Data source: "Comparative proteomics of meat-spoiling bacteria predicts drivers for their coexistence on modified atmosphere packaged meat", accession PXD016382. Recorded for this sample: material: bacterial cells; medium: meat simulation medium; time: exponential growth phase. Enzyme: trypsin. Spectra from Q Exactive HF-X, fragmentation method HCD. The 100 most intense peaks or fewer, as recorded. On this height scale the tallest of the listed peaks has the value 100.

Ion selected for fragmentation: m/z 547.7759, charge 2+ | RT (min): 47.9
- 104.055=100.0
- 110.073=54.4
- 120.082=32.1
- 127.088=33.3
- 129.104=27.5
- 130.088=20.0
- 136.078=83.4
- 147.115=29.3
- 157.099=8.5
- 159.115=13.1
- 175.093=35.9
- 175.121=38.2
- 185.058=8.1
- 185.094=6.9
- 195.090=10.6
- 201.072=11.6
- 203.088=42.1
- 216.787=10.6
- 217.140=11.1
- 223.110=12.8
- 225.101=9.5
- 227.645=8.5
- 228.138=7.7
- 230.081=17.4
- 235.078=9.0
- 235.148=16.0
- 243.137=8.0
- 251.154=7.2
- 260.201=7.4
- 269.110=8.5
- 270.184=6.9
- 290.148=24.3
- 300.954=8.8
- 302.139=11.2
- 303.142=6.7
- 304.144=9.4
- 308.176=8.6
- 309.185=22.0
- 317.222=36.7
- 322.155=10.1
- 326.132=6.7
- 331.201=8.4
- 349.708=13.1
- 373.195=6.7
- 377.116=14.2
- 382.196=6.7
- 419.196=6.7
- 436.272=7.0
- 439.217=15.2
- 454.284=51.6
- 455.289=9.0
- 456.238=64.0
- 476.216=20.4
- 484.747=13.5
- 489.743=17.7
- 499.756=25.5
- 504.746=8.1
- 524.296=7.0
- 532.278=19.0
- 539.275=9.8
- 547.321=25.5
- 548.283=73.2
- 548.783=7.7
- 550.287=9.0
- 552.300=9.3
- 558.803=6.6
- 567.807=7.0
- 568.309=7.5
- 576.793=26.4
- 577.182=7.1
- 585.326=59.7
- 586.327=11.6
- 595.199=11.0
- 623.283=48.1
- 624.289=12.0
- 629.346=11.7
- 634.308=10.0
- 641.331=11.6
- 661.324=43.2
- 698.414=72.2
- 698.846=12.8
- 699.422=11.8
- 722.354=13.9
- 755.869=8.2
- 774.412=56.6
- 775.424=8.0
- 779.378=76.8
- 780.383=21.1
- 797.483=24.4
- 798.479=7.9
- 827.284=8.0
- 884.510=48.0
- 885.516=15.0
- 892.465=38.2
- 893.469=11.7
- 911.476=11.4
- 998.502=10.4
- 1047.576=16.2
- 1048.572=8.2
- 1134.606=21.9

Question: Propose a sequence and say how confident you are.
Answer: AMIGVFGEDR
Est. probability: 99%

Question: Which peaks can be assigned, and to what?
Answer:
m/z 175.121: y1
m/z 290.148: y2
m/z 419.196: y3
m/z 476.216: y4
m/z 623.283: y5
m/z 722.354: y6
m/z 779.378: y7
m/z 892.465: y8
m/z 203.088: b2
m/z 373.195: b4
m/z 175.093: a2
m/z 270.184: int IGV
m/z 104.055: imm. M
m/z 120.082: imm. F
m/z 624.289: y5 13C
m/z 780.383: y7 13C
m/z 893.469: y8 13C
Probable second peptide in the scan: M[Oxidation]NNMSYSVLMHGLK, charge 3, m/z 547.60; its peaks: y1 147.115, y2 260.201, y3 317.222, y4 454.284, y5 585.326, y6 698.414, y7 797.483, y8 884.510, y9 1047.576, y10 1134.606